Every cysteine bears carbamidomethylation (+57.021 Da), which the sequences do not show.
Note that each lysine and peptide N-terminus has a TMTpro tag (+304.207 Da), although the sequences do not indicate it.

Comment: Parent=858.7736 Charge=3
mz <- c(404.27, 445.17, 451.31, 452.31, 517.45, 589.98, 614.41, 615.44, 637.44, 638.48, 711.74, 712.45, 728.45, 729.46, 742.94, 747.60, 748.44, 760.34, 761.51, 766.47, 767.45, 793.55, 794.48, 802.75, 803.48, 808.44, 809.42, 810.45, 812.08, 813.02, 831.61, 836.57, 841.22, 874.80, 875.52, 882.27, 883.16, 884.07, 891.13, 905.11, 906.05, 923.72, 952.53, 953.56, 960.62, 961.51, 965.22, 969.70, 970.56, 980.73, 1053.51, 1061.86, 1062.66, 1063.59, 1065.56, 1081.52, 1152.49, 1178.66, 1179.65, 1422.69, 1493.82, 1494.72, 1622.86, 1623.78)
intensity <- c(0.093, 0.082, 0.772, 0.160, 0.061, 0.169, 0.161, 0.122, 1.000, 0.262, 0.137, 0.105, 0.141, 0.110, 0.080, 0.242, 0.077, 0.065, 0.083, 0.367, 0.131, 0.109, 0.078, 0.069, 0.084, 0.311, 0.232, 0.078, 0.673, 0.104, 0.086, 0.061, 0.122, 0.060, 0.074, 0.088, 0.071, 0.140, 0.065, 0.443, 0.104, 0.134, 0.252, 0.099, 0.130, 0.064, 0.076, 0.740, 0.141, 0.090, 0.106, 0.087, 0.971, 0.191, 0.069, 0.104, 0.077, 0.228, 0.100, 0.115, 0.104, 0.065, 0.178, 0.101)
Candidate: VLEM(ox)TGNIDEAEWEWK (confidence 99%)
Mods: oxidation on M4
Theoretical neutral mass: 2573.2969 Da
Share of listed intensity explained: 70%
Cleavages seen: 13 of 15
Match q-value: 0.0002
Species: Homo sapiens
Residues whose order the peaks leave open: G6-N7, D9-E10
Ions assigned:
| m/z | ion |
|---|---|
| 451.31 | y1 |
| 637.44 | y2 |
| 766.47 | y3 |
| 952.53 | y4 |
| 1081.52 | y5 |
| 1152.49 | y6 |
| 841.22 | y11++ |
| 965.22 | y13++ |
| 404.27 | b1 |
| 517.45 | b2 |
| 793.55 | b4 |
| 1065.56 | b7 |
| 1178.66 | b8 |
| 589.98 | b8++ |
| 1422.69 | b10 |
| 711.74 | b10++ |
| 1493.82 | b11 |
| 747.60 | b11++ |
| 1622.86 | b12 |
| 812.08 | b12++ |
| 905.11 | b13++ |
| 969.70 | b14++ |
| 1062.66 | b15++ |
| 960.62 | b14-H2O++ |
| 1053.51 | b15-H2O++ |
| 452.31 | y1 13C |
| 638.48 | y2 13C |
| 767.45 | y3 13C |
| 953.56 | y4 13C |
| 1179.65 | b8 13C |
| 1494.72 | b11 13C |

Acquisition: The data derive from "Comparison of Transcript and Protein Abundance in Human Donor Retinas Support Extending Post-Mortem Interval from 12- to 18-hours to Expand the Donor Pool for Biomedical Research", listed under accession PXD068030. The sample was prepared from Homo sapiens. Recorded for this sample: material: retina (macular punch inferior to fovea); mixed in multiplex: post-mortem interval 12 h and 18 h, 7 donors; fraction: high pH fraction 24% acetonitrile. The protease used was trypsin. MS/MS on Orbitrap Eclipse, fragmentation by CID. Fragment masses are of low resolution, good to about 0.5 m/z.